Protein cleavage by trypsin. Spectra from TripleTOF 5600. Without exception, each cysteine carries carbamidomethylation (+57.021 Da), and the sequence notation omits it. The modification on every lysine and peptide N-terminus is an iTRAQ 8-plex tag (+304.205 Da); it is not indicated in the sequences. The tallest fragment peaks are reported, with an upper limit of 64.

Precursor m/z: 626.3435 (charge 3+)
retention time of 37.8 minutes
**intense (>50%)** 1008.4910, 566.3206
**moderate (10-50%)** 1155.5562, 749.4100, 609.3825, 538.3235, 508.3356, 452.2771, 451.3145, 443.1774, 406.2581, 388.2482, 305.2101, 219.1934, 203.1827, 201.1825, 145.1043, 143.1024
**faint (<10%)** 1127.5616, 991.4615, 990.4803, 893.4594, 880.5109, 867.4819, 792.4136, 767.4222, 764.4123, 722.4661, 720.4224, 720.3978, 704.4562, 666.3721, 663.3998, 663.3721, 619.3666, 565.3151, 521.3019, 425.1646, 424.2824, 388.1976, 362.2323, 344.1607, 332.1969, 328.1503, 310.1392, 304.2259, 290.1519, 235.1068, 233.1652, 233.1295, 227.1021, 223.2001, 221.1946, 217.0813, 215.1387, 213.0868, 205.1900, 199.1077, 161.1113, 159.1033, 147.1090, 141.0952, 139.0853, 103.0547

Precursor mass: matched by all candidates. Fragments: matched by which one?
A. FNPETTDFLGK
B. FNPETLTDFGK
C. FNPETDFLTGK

C, FNPETDFLTGK. Ion types: b and y; matched: 7 for A, 7 for B and 11 for C.

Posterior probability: 0.99
Fragment assignments: 199.1077: int(PE-CO) | 215.1387: int(LT) | 217.0813: int(TD) | 227.1021: int(PE) | 305.2101: whole tag | 310.1392: int(PET-H2O) | 328.1503: int(PET) | 424.2824: a1 | 443.1774: int(PETD) | 451.3145: y1 | 452.2771: b1 | 508.3356: y2 | 538.3235: a2 | 566.3206: b2 | 609.3825: y3 | 663.3721: b3 | 704.4562: y4-H2O | 722.4661: y4 | 792.4136: b4 | 893.4594: b5 | 990.4803: b6-H2O | 991.4615: b6-NH3 | 1008.4910: b6 | 1127.5616: a7 | 1155.5562: b7